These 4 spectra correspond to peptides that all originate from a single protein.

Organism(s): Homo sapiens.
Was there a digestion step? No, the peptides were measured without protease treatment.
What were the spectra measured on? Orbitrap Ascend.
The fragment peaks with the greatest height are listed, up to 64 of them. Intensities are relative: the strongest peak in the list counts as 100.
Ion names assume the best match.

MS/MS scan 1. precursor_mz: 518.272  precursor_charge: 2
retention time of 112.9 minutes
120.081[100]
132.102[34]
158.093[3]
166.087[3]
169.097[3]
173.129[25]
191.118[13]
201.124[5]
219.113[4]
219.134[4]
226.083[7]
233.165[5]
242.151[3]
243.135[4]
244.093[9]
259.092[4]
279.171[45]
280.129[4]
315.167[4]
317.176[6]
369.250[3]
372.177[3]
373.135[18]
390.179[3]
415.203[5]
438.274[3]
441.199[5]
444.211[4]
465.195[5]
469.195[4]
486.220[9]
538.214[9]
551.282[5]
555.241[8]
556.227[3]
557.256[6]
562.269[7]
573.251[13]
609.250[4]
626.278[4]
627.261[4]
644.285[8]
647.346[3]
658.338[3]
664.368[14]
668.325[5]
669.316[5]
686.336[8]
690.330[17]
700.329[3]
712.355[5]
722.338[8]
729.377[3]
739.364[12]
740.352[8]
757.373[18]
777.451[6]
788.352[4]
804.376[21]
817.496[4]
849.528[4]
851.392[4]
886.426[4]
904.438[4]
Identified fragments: imm(F) (120.081); y(1) (132.102); a(2) (173.129); internal AF-CO (191.118); b(2) (201.124); internal AF (219.113); internal NE-H2O (226.083); internal EI (243.135); internal NE (244.093); internal EE (259.092); y(2) (279.171); b(3) (315.167); internal EEI (372.177); internal NEE (373.135); b(4) (444.211); internal LNEE (486.220); b(5)-H2O (555.241); b(5)-NH3 (556.227); b(5) (573.251); a(6) (658.338); b(6)-H2O (668.325); b(6)-NH3 (669.316); b(6) (686.336); a(7) (729.377); b(7)-H2O (739.364); b(7)-NH3 (740.352); b(7) (757.373); b(8)-H2O (886.426); b(8) (904.438)
Putative peptide: SLNEEIAFL
Confidence: very strong
Likely interfering peptide: MPSVFQNVL, 2+, precursor 517.77. Ions: b(4) (415.203); b(5) (562.269); b(6) (690.330); b(7) (804.376)

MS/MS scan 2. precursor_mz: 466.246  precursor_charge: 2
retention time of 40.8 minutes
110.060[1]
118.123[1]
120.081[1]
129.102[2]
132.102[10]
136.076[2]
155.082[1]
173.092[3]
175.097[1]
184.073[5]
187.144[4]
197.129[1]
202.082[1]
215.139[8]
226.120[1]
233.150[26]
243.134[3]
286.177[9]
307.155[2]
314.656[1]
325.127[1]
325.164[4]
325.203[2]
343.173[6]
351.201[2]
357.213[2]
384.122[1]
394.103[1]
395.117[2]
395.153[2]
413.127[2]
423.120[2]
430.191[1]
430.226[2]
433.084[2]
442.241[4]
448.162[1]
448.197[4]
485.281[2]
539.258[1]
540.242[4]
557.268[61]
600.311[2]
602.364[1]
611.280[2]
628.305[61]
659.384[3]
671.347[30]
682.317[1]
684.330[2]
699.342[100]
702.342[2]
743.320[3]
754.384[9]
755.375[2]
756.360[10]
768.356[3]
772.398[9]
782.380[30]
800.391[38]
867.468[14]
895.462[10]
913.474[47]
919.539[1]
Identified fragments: y(1) (132.102); internal AT-H2O (155.082); internal AT (173.092); y(2)-H2O (215.139); y(2) (233.150); y(3)-H2O (286.177); b(6)++ (314.656); b(3)-H2O (325.164); b(3) (343.173); y(4)-H2O (357.213); b(4) (442.241); b(5)-H2O (539.258); b(5)-NH3 (540.242); b(5) (557.268); a(6) (600.311); b(6)-NH3 (611.280); b(6) (628.305); a(7) (671.347); b(7)-NH3 (682.317); b(7) (699.342); a(8) (772.398); b(8)-H2O (782.380); b(8) (800.391)
Putative peptide: RADVDAATL
Confidence: very strong

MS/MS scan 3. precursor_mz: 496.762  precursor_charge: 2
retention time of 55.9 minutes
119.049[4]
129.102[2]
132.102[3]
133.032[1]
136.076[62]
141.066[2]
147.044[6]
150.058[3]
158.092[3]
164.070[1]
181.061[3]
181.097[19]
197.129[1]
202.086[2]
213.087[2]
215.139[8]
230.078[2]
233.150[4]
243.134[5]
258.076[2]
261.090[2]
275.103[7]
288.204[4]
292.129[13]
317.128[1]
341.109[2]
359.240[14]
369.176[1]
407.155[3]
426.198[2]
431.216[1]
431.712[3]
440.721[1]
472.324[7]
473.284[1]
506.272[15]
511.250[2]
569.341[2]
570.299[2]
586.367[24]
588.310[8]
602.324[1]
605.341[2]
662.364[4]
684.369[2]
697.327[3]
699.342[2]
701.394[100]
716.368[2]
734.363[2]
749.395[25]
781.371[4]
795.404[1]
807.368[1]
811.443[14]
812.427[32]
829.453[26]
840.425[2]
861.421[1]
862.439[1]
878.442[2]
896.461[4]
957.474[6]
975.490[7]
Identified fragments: y(1) (132.102); imm(Y) (136.076); internal DN (230.078); b(2)-NH3 (275.103); y(2) (288.204); b(2) (292.129); y(3) (359.240); b(3) (407.155); b(7)++ (431.216); y(4) (472.324); y(5)-NH3 (569.341); y(5) (586.367); y(6)-NH3 (684.369); y(6) (701.394); y(7)-H2O (811.443); y(7)-NH3 (812.427); y(7) (829.453); b(7) (861.421)
Putative peptide: YQDNIARL
Confidence: very strong

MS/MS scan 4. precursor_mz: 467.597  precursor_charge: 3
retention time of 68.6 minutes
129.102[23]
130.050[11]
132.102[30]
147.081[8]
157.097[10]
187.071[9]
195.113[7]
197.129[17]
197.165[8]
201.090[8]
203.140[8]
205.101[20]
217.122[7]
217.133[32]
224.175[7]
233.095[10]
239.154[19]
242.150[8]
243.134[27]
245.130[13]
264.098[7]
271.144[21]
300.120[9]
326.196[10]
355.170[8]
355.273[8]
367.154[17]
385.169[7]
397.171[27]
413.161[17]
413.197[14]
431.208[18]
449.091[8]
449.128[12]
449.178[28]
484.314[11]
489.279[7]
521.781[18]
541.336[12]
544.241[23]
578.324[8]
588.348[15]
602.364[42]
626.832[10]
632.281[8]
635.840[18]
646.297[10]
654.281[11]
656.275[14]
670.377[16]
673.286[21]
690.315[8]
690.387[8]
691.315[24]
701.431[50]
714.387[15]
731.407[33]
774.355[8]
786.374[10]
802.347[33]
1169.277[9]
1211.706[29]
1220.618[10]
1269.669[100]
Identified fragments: y(1) (132.102); b(2)-H2O (224.175); b(3) (355.273); b(4) (484.314); b(9)++ (521.781); b(5) (541.336); b(10)++ (578.324); y(5) (602.364); b(11)-NH3++ (626.832); b(6) (670.377); y(6)-NH3 (714.387); y(6) (731.407)
Putative peptide: KLLEGEESRINL
Confidence: very strong

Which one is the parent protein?
Desmin (DES, P17661).

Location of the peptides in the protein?
RADVDAATL (212-220), SLNEEIAFL (231-239), YQDNIARL (363-370), KLLEGEESRINL (407-418).

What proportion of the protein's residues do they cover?
Coverage = 38/470 residues = 8%.